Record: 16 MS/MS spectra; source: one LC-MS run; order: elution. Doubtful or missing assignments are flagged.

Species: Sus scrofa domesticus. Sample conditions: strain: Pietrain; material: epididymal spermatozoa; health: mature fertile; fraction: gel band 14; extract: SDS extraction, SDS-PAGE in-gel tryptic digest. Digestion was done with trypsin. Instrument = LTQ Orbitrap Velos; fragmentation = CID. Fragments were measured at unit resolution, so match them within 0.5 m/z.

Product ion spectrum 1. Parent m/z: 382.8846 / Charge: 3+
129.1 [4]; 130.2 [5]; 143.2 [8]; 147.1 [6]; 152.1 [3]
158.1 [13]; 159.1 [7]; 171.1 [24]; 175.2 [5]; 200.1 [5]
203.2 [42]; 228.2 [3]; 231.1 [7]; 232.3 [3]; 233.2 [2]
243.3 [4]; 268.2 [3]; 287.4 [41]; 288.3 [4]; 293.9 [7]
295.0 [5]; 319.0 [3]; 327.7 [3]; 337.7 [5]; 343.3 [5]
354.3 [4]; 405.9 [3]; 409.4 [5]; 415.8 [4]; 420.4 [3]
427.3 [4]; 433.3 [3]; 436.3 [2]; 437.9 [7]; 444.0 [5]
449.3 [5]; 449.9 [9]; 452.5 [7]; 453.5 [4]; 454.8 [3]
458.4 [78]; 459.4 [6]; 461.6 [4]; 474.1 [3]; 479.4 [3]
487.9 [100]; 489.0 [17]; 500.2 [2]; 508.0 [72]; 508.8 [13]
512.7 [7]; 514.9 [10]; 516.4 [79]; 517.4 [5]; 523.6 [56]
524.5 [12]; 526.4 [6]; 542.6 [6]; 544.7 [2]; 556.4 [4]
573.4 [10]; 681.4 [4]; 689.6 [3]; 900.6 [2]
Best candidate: MVNIDGKQIK picked at isotope +1
Match confidence: strong
Bond coverage: 4 of 9; Source protein: RAB2B, member RAS onco family (RAB2B, A0A8D0MP41); Position in protein: 47-56; Order not shown by the fragments: N3-G6, K7-I9
Fragment ions:
147.1: y1
516.4: y4
458.4: y8^2
508.0: y9^2
231.1: b2
500.2: b9^2
129.1: y1-H2O
203.2: a2
287.4: y5^2 or b5^2
573.4: y5 or b5
517.4: y4 iso1

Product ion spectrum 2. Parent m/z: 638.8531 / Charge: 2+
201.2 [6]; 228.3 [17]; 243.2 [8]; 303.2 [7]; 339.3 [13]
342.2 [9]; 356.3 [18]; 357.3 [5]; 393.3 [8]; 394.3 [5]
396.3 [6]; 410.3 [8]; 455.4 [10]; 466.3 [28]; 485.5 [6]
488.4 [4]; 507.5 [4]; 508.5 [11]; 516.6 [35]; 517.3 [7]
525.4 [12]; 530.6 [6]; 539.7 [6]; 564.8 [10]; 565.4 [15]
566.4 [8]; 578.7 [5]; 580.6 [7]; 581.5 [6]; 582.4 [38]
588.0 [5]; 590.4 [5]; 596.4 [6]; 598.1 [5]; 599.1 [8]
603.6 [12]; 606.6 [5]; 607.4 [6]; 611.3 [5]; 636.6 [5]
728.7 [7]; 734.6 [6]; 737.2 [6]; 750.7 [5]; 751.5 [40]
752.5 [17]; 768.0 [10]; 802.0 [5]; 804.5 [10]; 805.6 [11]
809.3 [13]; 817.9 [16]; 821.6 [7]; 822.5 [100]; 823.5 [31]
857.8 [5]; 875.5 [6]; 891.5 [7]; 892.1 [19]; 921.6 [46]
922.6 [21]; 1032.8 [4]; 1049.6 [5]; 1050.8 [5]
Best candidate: LNQVAN[+0.9840]AVYKR
Match confidence: very strong
Bond coverage: 9 of 10; Order not shown by the fragments: K10-R11
Fragment ions:
303.2: y2
466.3: y3
565.4: y4
636.6: y5
751.5: y6
822.5: y7
921.6: y8
525.4: y9^2
582.4: y10^2
228.3: b2
356.3: b3
455.4: b4
804.5: y7-H2O
339.3: b3-NH3
357.3: b3 iso1
752.5: y6 iso1
823.5: y7 iso1
922.6: y8 iso1

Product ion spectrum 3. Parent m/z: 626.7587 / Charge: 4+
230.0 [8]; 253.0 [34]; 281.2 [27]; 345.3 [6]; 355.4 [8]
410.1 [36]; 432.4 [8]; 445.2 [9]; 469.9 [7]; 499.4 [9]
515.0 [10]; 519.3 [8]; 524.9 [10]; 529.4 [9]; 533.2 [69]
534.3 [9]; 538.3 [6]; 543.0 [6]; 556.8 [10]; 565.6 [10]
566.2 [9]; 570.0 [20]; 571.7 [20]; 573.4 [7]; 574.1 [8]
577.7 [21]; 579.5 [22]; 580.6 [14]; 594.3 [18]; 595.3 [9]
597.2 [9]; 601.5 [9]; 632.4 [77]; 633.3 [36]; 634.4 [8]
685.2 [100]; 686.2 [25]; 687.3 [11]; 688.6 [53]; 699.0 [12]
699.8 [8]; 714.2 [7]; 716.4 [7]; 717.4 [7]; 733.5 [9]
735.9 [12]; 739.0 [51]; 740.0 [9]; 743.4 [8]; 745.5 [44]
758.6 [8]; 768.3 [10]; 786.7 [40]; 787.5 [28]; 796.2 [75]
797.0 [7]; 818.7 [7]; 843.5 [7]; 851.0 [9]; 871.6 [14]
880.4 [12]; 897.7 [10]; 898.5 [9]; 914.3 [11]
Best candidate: C[+39.9949]HEC[+57.0215]DTKNTFAC[+57.0215]DHIVTC[+57.0215]PR
Match confidence: moderate
Fragment ions:
432.4: y3
533.2: y4
632.4: y5
745.5: y6
499.4: y8^2
579.5: y9^2
688.6: y11^2
739.0: y12^2
796.2: y13^2
281.2: b2
410.1: b3
570.0: b4
685.2: b5
914.3: b7
565.6: b9^2
880.4: b14^2
768.3: b6-H2O
253.0: a2
534.3: y4 iso1
633.3: y5 iso1
686.2: b5 iso1

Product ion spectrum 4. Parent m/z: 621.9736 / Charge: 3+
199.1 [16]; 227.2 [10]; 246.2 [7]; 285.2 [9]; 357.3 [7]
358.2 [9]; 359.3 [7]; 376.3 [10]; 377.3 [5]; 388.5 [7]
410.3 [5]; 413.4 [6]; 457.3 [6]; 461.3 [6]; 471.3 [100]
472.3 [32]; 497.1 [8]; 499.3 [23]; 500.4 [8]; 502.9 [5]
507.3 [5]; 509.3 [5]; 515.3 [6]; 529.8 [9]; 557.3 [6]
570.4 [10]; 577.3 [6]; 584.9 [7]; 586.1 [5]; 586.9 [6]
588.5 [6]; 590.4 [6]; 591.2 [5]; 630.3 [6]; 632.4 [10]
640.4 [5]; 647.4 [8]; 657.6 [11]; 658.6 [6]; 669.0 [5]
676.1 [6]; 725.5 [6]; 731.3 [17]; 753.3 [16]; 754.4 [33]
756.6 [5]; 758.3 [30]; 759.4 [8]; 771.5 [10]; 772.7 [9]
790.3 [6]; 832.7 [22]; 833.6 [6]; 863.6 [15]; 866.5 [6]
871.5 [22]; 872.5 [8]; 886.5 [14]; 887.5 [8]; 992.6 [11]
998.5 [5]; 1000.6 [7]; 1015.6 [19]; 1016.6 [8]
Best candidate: HFTEDQLC[+57.0215]TVEDIKK picked at isotope +1
Match confidence: very strong
Bond coverage: 9 of 14; Source protein: Actin-like protein 7A (ACTL7A, A0A8D1FNL3); Position in protein: 267-281; Order not shown by the fragments: T3-E4, T9-V10, E11-D12, I13-K15
Fragment ions:
388.5: y3
632.4: y5
832.7: y7
992.6: y8
497.1: y8^2
863.6: y14^2
285.2: b2
515.3: b4
630.3: b5
758.3: b6
871.5: b7
358.2: a3
731.3: y6 or y12-NH3^2
759.4: b6 iso1
833.6: y7 iso1
872.5: b7 iso1

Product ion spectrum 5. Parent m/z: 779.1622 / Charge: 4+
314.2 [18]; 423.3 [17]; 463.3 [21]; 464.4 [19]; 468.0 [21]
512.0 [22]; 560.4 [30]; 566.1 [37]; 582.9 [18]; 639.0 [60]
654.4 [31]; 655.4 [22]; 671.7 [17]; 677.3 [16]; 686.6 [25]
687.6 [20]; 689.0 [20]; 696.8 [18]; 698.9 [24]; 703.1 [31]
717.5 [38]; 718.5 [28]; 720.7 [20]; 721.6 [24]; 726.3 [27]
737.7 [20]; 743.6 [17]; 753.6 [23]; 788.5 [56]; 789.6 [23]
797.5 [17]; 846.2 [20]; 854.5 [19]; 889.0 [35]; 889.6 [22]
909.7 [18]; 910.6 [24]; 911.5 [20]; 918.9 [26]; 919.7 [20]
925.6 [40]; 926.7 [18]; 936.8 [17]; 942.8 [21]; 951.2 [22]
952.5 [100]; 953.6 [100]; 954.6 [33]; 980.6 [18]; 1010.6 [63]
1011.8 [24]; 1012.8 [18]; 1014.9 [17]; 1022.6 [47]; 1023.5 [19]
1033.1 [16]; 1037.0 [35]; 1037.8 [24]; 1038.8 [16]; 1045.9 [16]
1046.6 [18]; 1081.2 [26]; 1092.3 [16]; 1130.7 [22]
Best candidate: VLRGVEVTVGHEQEEGGKWPHAGTAEVIK picked at isotope +1
Match confidence: strong
Bond coverage: 11 of 28; Order not shown by the fragments: V1-E6, V9-G10, H11-E12, E14-G17, K18-W19, G23-K29
Fragment ions:
717.5: y7
788.5: y8
925.6: y9
463.3: y9^2
1022.6: y10
654.4: b6
753.6: b7
854.5: b8
1010.6: b10
639.0: b12^2
703.1: b13^2
889.0: b17^2
1037.0: b19-H2O^2
512.0: y10^2 or b14^3
918.9: y17^2 or b26^3
789.6: y8 iso1
926.7: y9 iso1
1011.8: b10 iso1
1023.5: y10 iso1

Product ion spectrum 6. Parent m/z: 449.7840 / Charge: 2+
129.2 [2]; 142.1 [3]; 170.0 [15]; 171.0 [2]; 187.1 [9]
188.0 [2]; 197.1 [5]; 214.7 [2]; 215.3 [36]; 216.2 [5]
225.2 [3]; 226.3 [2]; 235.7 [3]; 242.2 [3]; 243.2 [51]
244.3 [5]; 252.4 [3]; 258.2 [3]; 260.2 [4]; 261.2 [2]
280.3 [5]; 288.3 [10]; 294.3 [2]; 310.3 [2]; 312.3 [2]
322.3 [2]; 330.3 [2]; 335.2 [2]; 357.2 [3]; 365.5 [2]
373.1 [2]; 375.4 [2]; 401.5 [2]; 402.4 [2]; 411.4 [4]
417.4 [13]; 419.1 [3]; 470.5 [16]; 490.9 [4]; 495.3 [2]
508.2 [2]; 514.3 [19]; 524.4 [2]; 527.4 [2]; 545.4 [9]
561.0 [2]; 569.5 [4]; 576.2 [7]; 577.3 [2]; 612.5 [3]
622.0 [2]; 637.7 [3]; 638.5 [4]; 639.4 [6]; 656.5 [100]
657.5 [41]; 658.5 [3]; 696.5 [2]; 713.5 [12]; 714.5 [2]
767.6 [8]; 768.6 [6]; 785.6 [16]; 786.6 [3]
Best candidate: IESVPLLK
Match confidence: very strong
Bond coverage: 5 of 7; Order not shown by the fragments: P5-L6, L7-K8
Fragment ions:
260.2: y2
470.5: y4
569.5: y5
656.5: y6
785.6: y7
243.2: b2
330.3: b3
129.2: y1-H2O
638.5: y6-H2O
767.6: y7-H2O
225.2: b2-H2O
411.4: b4-H2O
215.3: a2
657.5: y6 iso1
786.6: y7 iso1

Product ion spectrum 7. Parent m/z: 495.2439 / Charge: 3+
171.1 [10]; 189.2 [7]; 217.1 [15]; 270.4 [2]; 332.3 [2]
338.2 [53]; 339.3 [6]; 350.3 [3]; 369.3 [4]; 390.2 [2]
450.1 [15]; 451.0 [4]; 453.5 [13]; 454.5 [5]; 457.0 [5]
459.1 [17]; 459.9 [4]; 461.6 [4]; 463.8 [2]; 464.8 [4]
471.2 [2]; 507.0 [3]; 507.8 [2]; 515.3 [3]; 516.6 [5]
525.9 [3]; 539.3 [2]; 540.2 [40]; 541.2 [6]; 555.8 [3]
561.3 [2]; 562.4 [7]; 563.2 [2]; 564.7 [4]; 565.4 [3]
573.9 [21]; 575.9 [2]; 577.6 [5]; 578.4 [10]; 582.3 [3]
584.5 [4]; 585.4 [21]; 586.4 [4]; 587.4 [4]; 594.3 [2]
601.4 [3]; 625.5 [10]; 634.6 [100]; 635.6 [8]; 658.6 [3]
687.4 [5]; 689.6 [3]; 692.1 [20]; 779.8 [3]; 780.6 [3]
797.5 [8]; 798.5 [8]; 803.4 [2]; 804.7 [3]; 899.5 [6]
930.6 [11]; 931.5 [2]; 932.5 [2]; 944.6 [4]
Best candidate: TDIRVPDFSDYR
Match confidence: very strong
Bond coverage: 7 of 11; Order not shown by the fragments: I3-V5, P6-D7, Y11-R12
Fragment ions:
338.2: y2
453.5: y3
540.2: y4
687.4: y5
899.5: y7
450.1: y7^2
634.6: y10^2
692.1: y11^2
217.1: b2
585.4: b5
797.5: b7
944.6: b8
573.9: b10^2
625.5: y10-H2O^2
189.2: a2
454.5: y3 iso1
541.2: y4 iso1
586.4: b5 iso1

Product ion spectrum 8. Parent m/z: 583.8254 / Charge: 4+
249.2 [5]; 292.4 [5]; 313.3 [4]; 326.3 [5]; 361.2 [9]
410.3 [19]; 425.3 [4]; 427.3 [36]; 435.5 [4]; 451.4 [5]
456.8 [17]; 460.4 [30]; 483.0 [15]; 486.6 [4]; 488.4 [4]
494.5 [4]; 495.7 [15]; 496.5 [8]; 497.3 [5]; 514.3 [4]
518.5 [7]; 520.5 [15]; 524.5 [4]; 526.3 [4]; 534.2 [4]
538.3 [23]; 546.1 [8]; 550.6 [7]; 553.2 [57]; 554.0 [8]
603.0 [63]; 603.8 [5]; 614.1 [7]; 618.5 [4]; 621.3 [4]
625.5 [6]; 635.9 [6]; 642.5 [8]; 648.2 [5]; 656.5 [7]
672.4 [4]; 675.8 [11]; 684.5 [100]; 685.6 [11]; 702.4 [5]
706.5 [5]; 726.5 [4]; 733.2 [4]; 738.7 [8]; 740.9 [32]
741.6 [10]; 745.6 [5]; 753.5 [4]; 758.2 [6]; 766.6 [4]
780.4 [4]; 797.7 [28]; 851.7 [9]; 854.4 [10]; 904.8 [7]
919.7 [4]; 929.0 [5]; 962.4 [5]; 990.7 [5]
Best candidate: KIGQPTLLLYVDAGPETMTKR picked at isotope +1
Match confidence: very strong
Bond coverage: 10 of 20; Order not shown by the fragments: K1-Q4, G14-R21
Fragment ions:
919.7: y8
460.4: y8^2
990.7: y9
495.7: y9^2
553.2: y10^2
603.0: y11^2
684.5: y12^2
456.8: y12^3
740.9: y13^2
797.7: y14^2
854.4: y15^2
904.8: y16^2
427.3: b4
524.5: b5
625.5: b6
738.7: b7
851.7: b8
483.0: b9^2
614.1: b11^2
618.5: y5-H2O
410.3: b4-NH3

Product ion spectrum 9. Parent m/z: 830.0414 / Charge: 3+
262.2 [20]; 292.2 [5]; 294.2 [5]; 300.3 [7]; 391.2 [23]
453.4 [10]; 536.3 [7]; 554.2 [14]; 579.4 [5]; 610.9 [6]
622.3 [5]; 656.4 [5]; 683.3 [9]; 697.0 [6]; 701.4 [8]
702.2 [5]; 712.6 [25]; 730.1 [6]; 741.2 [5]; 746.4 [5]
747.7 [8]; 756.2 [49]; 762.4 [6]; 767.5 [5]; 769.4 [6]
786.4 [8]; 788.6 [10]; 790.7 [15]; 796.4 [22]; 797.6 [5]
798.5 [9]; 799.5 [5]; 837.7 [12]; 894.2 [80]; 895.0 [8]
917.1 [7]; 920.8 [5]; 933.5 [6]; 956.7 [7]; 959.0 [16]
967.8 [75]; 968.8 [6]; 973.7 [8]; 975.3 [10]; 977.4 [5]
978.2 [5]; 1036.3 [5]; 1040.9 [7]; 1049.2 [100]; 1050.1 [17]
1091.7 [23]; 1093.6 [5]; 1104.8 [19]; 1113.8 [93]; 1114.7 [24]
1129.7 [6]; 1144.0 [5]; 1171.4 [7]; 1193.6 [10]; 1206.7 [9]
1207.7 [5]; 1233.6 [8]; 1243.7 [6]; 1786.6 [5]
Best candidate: TC[+57.0215]EYFIYSGC[+57.0215]DGNLNNYKLR picked at isotope +1
Match confidence: very strong
Bond coverage: 11 of 19; Order not shown by the fragments: G9-C10, G12-N16, Y17-R20
Fragment ions:
579.4: y4
1091.7: y9
1206.7: y10
712.6: y12^2
756.2: y13^2
837.7: y14^2
894.2: y15^2
967.8: y16^2
1049.2: y17^2
1113.8: y18^2
1193.6: y19^2
262.2: b2
391.2: b3
554.2: b4
701.4: b5
977.4: b7
1104.8: y18-H2O^2
536.3: b4-H2O
683.3: b5-H2O
786.4: a6
1093.6: a9
796.4: b6-H2O or y19^3
1207.7: y10 iso1

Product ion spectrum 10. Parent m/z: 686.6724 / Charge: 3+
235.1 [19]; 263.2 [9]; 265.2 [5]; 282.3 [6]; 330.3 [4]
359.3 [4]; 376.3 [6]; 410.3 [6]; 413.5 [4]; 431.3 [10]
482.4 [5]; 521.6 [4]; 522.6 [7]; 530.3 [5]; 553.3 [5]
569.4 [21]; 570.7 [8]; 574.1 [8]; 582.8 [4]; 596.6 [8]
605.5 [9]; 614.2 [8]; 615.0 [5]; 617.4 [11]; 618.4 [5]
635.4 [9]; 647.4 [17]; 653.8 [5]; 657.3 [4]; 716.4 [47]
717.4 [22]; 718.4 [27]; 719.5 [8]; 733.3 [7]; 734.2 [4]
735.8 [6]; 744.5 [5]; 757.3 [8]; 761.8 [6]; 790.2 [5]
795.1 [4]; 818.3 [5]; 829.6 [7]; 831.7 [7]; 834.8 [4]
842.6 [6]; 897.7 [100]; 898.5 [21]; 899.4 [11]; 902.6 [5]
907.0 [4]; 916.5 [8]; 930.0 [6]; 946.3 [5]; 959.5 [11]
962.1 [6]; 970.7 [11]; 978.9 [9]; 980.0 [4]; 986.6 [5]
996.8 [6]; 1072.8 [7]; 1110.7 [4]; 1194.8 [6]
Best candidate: VYTDLNRDYSLFSYATK picked at isotope +2
Match confidence: very strong
Bond coverage: 8 of 16; Order not shown by the fragments: T3-R7, D8-Y9, Y14-K17
Fragment ions:
482.4: y4
569.4: y5
716.4: y6
829.6: y7
916.5: y8
1194.8: y10
897.7: y15^2
978.9: y16^2
263.2: b2
744.5: b12^2
959.5: b8-H2O
605.5: b10-H2O^2
235.1: a2
647.4: y16-H2O^3 or y16-NH3^3
717.4: y6 iso1

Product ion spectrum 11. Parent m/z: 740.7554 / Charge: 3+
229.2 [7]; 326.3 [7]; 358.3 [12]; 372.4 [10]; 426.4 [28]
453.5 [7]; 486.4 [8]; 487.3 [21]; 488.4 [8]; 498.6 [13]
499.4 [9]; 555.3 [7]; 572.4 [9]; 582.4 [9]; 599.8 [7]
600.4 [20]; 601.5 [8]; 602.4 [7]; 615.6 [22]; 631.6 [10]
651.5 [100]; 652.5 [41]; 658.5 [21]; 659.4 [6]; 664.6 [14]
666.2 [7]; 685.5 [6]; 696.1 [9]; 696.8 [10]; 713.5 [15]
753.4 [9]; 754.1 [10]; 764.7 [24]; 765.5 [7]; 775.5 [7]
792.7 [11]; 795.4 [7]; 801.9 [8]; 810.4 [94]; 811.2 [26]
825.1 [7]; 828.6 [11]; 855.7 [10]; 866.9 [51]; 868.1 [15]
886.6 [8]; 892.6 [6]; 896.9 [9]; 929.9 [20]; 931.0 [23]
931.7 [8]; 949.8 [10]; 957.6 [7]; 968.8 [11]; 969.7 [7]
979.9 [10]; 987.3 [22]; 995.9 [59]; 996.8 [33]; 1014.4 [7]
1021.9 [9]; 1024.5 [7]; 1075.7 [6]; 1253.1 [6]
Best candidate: DIEEIIDELKAGKIPKPGPR picked at isotope +2
Match confidence: very strong
Bond coverage: 13 of 19; Order not shown by the fragments: D1-I2, L9-K10, P15-K16, P17-R20
Fragment ions:
426.4: y4
651.5: y6
326.3: y6^2
764.7: y7
892.6: y8
949.8: y9
631.6: y12^2
696.1: y13^2
753.4: y14^2
810.4: y15^2
866.9: y16^2
995.9: y18^2
229.2: b2
358.3: b3
487.3: b4
600.4: b5
713.5: b6
828.6: b7
957.6: b8
599.8: b10^2
582.4: b5-H2O
775.5: b14-H2O^2
685.5: a6
572.4: a5 or y16-H2O^3
488.4: b4 iso1
601.5: b5 iso1
652.5: y6 iso1
765.5: y7 iso1

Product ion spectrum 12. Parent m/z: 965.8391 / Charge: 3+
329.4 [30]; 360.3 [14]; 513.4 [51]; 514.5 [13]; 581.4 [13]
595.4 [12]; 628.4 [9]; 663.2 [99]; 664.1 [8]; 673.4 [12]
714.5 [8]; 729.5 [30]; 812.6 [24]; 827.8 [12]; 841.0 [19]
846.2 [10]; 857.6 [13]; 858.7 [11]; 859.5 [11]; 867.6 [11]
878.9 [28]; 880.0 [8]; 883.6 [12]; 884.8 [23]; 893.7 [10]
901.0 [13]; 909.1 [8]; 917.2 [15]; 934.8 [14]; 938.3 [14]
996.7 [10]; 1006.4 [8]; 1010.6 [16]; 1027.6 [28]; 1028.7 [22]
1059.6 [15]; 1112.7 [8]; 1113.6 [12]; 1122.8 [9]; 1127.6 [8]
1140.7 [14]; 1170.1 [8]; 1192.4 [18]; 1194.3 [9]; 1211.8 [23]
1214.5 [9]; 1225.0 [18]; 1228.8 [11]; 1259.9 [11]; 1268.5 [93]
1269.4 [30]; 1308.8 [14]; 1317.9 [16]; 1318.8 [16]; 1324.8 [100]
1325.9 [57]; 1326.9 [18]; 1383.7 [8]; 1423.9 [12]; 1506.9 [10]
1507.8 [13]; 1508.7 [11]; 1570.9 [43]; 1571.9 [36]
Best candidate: M[+15.9949]LVSSEDVLHSWAVPSLGLKTDAIPGR picked at isotope +1
Match confidence: very strong
Bond coverage: 14 of 26; Order not shown by the fragments: M1-L2, S5-H10, W12-A13, P15-S16, G18-L19, A23-I24, P25-R27
Fragment ions:
329.4: y3
513.4: y5
628.4: y6
729.5: y7
857.6: y8
1027.6: y10
1140.7: y11
1324.8: y13
1423.9: y14
841.0: y16^2
884.8: y17^2
1225.0: y23^2
1268.5: y24^2
846.2: y24^3
1317.9: y25^2
360.3: b3
1127.6: b10
1214.5: b11
1570.9: b14
934.8: b17^2
859.5: b8-H2O
1383.7: b12-NH3
663.2: y13^2 or b6
1010.6: y10-NH3 or b19-H2O^2
514.5: y5 iso1
1028.7: y10 iso1
1325.9: y13 iso1
1571.9: b14 iso1

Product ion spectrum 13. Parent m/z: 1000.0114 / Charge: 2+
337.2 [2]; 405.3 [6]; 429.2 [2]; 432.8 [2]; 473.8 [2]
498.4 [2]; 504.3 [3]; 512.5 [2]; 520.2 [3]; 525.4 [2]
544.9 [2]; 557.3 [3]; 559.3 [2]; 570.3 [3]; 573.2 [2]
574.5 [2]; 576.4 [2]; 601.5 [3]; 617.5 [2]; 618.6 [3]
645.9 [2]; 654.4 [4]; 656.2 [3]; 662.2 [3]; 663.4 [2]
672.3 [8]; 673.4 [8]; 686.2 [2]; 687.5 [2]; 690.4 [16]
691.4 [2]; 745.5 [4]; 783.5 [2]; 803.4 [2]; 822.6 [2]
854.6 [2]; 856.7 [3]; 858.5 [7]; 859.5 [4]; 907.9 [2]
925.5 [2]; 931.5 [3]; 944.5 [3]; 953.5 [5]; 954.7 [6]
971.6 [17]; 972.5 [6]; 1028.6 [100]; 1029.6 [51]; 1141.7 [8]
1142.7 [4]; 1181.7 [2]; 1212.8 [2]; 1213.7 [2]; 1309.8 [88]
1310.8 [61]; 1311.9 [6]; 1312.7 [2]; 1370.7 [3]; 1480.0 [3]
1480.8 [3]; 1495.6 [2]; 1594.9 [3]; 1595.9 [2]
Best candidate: FAADN[+0.9840]GIPAIPGEQLVTER
Match confidence: strong
Bond coverage: 8 of 18; Order not shown by the fragments: F1-N5, G6-I7, P8-A9, G12-E13, V16-R19
Fragment ions:
504.3: y4
617.5: y5
745.5: y6
931.5: y8
1028.6: y9
1141.7: y10
1309.8: y12
1480.0: y14
520.2: b5
690.4: b7
858.5: b9
971.6: b10
559.3: b6-H2O
672.3: b7-H2O
673.4: b7-NH3
953.5: b10-H2O
691.4: b7 iso1
859.5: b9 iso1
972.5: b10 iso1
1029.6: y9 iso1
1142.7: y10 iso1
1310.8: y12 iso1

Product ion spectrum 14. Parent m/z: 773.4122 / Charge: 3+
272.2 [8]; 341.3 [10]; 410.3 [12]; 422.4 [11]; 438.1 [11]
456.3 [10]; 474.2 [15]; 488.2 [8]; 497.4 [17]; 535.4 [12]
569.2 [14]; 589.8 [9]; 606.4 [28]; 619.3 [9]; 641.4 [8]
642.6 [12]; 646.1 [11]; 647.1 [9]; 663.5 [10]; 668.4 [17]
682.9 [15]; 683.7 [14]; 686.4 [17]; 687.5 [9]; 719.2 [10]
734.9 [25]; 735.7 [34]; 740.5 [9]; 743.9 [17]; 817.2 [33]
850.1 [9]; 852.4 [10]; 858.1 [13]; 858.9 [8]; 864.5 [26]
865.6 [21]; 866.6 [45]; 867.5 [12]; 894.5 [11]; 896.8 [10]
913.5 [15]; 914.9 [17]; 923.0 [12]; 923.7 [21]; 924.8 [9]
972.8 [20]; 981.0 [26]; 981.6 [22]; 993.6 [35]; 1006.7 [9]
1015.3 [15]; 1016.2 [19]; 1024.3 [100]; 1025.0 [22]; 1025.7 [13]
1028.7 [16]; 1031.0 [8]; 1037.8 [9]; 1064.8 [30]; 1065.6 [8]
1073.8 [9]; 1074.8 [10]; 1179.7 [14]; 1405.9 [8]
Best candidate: N[+0.9840]GVSDIVKVNLNAEEEALFKK
Match confidence: very strong
Bond coverage: 12 of 20; Source protein: L-lactate dehydrogenase C chain (LDHC, Q9TSX5); Position in protein: 298-318; Order not shown by the fragments: N1-G2, S4-D5, K8-V9, N10-L11, N12-A13, F19-K21
Fragment ions:
422.4: y3
535.4: y4
606.4: y5
864.5: y7
993.6: y8
497.4: y8^2
589.8: y10^2
1405.9: y12
817.2: y14^2
866.6: y15^2
923.0: y16^2
1024.3: y18^2
1073.8: y19^2
272.2: b3
474.2: b5
686.4: b7
913.5: b9
663.5: b13^2
1015.3: y18-H2O^2
456.3: b5-H2O
668.4: b7-H2O
1064.8: y9 or y19-H2O^2
687.5: b7 iso1

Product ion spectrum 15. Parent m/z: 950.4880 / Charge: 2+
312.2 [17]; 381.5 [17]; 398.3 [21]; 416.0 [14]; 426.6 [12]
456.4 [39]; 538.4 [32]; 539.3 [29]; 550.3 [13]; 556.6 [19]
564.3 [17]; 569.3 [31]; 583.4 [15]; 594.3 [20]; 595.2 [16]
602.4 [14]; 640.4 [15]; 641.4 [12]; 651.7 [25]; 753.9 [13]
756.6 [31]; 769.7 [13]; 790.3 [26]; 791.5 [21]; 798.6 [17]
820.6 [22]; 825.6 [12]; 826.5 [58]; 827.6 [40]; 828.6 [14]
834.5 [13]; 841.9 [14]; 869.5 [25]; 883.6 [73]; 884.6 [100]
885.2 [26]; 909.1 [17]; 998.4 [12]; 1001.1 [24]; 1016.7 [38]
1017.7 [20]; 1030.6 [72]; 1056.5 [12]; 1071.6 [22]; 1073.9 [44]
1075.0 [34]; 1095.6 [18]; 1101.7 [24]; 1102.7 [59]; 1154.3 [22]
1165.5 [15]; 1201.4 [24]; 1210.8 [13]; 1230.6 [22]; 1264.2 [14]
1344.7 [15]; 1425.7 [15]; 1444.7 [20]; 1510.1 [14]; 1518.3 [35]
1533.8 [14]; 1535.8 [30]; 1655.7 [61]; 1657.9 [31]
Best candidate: EEALLLEAFGPC[+57.0215]LPDPK picked at isotope +1
Match confidence: very strong
Bond coverage: 9 of 16; Order not shown by the fragments: E1-L5, P11-C12, P14-D15, P16-K17
Fragment ions:
456.4: y4
569.3: y5
826.5: y7
883.6: y8
1030.6: y9
1101.7: y10
1230.6: y11
556.6: b5
798.6: b7
869.5: b8
1016.7: b9
1073.9: b10
1655.7: b15
312.2: b3-H2O
538.4: b5-H2O
651.7: b6-H2O
827.6: y7 iso1
1017.7: b9 iso1
1075.0: b10 iso1

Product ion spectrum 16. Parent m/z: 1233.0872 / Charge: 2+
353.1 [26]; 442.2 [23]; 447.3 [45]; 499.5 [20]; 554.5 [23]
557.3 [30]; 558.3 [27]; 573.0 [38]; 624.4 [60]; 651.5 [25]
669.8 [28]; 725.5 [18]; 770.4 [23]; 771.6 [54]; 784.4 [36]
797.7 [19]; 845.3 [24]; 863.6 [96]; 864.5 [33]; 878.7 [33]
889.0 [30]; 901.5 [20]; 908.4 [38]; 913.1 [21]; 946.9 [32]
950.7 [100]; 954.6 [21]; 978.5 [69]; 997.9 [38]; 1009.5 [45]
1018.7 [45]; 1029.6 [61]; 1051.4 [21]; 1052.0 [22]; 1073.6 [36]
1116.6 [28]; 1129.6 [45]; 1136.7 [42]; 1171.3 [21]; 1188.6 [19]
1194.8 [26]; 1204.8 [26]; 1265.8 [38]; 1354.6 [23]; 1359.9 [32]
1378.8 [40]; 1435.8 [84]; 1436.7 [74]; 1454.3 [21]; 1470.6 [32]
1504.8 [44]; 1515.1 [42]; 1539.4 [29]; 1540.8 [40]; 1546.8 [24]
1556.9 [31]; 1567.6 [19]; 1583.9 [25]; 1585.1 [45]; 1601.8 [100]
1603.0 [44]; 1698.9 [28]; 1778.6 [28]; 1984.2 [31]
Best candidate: LKTIWEEEPIDC[+57.0215]SPPWYFGP picked at isotope +1
Match confidence: strong
Bond coverage: 6 of 19; Order not shown by the fragments: L1-E6, P9-D11, P15-P20
Fragment ions:
863.6: y7
950.7: y8
1435.8: y12
771.6: b6
1029.6: b8
1354.6: b11
1515.1: b12
1601.8: b13
1698.9: b14
651.5: y5-H2O
1546.8: y13-H2O
1583.9: b13-H2O
864.5: y7 iso1
1436.7: y12 iso1
1603.0: b13 iso1